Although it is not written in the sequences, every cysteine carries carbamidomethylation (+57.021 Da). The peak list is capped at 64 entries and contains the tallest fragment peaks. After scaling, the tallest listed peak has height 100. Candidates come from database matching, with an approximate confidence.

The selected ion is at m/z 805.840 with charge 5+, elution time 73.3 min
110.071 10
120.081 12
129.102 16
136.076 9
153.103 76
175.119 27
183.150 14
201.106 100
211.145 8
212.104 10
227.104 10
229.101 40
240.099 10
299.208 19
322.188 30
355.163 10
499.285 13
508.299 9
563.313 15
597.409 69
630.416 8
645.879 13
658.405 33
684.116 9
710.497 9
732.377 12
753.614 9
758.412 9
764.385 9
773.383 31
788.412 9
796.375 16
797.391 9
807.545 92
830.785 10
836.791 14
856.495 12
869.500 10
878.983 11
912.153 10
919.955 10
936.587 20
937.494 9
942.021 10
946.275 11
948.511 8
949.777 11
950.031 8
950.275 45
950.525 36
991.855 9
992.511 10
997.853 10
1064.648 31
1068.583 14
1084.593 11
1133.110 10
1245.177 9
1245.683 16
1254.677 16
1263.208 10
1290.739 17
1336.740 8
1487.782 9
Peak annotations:
* 201.11 = a(2)+
* 807.55 = y(7)+
* 597.41 = y(5)+
* 229.10 = b(2)+
* 658.41 = int PPRPPL
* 1064.65 = y(9)+
* 175.12 = y(1)+
* 936.59 = y(8)+
* 299.21 = y(5)++
* 1290.74 = y(11)+
* 183.15 = int PL-CO
* 499.29 = int LQEK
* 645.88 = y(11)++
* 120.08 = immonium F
* 1084.59 = y(18)++
* 912.15 = b(24)+++
* 227.10 = int PE
* 212.10 = int PN
* 110.07 = immonium H
* 355.16 = int PEQ
* 788.41 = b(21)+++
* 710.50 = y(6)+
* 211.15 = int PL
Rank 1: PMPPRPPLPNQQFGVSLQHLQEKNPEQEPIPIVLR selected as M+1 (fairly high)
Mods: none | Intensity explained: 49% | Protein match: Rho GTPase-activating protein 1 (ARHGAP1, Q07960) | Protein's organism: Homo sapiens | Observed mass: 4024.164 Da (M+1 peak) | Residues the ladder does not order: P1-M2, P3-L17, Q18-Q21, E22-N24, P25-E26, P31-L34

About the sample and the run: The material is from Homo sapiens. Recorded for this sample: clinical group: histologically normal; time: adult; material: prostate; extract: SDS-PAGE gel protein fractionation; method: gel fractionation, LTQ Orbitrap Elite; fraction: 14. The digest was prepared with trypsin. Dissociation method: HCD.